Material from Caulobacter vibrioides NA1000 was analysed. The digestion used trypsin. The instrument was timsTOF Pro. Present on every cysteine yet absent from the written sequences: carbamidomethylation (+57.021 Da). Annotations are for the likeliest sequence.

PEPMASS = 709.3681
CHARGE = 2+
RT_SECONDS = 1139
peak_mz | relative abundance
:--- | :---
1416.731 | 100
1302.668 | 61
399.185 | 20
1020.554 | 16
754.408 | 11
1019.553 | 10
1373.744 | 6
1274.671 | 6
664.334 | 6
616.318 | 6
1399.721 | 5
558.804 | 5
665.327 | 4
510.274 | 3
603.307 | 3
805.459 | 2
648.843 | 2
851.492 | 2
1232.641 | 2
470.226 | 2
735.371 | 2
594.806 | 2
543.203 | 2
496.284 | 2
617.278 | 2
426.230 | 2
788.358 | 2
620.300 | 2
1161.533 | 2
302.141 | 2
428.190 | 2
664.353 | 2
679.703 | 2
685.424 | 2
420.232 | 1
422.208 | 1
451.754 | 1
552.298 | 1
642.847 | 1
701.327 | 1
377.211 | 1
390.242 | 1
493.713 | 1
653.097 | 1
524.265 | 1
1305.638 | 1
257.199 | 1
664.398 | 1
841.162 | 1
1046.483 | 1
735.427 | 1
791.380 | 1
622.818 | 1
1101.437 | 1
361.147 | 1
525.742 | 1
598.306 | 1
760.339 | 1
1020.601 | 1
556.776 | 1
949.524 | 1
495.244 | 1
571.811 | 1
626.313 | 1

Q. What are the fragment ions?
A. b2 = 257.20, y4 = 399.19, b8 2+ = 426.23, y5 = 470.23, b10 2+ = 510.27, b11 2+ = 558.80, b12 2+ = 616.32, y7 = 664.33, y8 = 735.37, b7 = 754.41, b10 = 1019.55, y11-H2O = 1046.48, y12 = 1161.53, a13 = 1274.67, b13 = 1302.67

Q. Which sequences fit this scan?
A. KKPAEEAPPAPDAP [very high, 99%]

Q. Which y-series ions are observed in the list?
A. y4, y5, y7, y8 and y12.

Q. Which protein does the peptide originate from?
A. Glycerol-3-phosphate acyltransferase (plsY, B8GZK4), residues 205 to 218.

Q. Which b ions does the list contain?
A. b2, b7, b8, b10, b11, b12 and b13.

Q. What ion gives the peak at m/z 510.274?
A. You are looking at b10 2+ at m/z 510.274, which corresponds to the first 10 residues (KKPAEEAPPA), charge 2+.